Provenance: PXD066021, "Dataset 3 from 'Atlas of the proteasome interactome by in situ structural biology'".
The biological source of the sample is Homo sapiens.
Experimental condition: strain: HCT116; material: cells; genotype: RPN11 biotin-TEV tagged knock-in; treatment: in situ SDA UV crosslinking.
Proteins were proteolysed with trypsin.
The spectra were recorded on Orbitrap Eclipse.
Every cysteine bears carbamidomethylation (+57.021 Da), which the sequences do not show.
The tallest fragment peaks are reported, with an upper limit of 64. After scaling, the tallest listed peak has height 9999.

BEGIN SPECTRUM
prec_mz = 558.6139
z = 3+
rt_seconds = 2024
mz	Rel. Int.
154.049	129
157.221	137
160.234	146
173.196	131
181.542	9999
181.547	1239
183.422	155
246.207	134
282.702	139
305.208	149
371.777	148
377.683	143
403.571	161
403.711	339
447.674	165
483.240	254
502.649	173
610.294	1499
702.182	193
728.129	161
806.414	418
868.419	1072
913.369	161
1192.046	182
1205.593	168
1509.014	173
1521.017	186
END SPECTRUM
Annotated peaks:
| m/z | ion |
|---|---|
| 403.711 | y7 2+ |
| 483.240 | b9 2+ |
| 610.294 | y5 |
| 806.414 | y7 |
| 868.419 | b8 |
Possible identities:
1. KGAVYSFDPVGSYQR 0.60
Precursor neutral mass: 1672.820 Da